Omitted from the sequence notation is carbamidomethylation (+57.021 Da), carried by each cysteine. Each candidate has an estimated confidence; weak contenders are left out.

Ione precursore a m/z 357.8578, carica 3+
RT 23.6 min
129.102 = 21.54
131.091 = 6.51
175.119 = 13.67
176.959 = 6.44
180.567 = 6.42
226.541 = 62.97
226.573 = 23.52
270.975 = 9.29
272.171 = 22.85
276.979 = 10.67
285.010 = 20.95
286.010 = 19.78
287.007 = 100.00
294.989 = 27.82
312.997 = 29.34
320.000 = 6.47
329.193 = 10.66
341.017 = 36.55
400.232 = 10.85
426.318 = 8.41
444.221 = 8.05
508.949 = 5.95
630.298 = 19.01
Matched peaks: 175.119 (y1); 272.171 (y2); 329.193 (y3); 444.221 (y4); 630.298 (y5)
ID: IAEKWDGPR
How sure: secure, 99%
Modified residues: none
Formula: C48H74N14O14
Calculated monoisotopic mass: 1070.5509 Da
Taxon: Fervidobacterium gondwanense

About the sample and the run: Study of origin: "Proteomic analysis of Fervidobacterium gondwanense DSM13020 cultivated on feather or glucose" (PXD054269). Derived from Fervidobacterium gondwanense DSM 13020. The sample: strain: DSM 13020; genome: CP126501. Cleavage enzyme: trypsin. The spectra were recorded on Orbitrap Exploris 480.